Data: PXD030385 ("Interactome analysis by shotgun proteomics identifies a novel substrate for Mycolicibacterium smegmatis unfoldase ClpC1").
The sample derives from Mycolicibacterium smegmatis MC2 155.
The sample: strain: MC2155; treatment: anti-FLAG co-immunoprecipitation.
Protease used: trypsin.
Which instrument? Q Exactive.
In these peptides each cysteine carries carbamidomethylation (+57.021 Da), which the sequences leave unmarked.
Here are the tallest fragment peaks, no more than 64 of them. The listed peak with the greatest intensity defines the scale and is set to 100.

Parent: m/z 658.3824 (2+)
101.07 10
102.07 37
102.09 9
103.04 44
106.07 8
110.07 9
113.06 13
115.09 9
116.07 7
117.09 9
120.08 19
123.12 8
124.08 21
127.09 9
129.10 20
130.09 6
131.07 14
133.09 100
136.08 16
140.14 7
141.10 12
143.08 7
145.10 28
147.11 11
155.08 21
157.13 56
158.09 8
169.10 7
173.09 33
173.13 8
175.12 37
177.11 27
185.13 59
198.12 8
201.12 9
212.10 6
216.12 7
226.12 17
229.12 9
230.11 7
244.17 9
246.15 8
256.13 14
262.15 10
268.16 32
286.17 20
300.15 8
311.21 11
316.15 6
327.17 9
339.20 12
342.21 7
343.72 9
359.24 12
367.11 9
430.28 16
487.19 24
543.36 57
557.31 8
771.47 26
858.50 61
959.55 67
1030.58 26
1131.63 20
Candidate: LATATSIDLALAR
Confidence: 99%
Not ruled out: none
Elemental formula: C57H102N16O19 | Theoretical neutral mass: 1314.7507 Da | Precursor error: -0.4 ppm | Share of listed intensity explained: 53% | Bond coverage: 10 of 12 | Protein match: Uncharacterized protein (MSMEI_0215, I7G1D9) | Protein's organism: Mycolicibacterium smegmatis
Assignments: {"145.10": "internal-AT-CO", "155.08": "internal-AT-H2O", "157.13": "a2+", "158.09": "y1-NH3+", "173.09": "internal-AT", "173.13": "internal-SI-CO", "175.12": "y1+", "185.13": "b2+", "201.12": "internal-SI", "229.12": "internal-ID", "246.15": "y2+", "268.16": "b3-H2O+", "286.17": "b3+", "300.15": "internal-DLA", "316.15": "internal-SID", "339.20": "b4-H2O+", "342.21": "y3-NH3+", "359.24": "y3+", "430.28": "y4+", "543.36": "y5+", "557.31": "y11-H2O++", "771.47": "y7+", "858.50": "y8+", "959.55": "y9+", "1030.58": "y10+", "1131.63": "y11+"}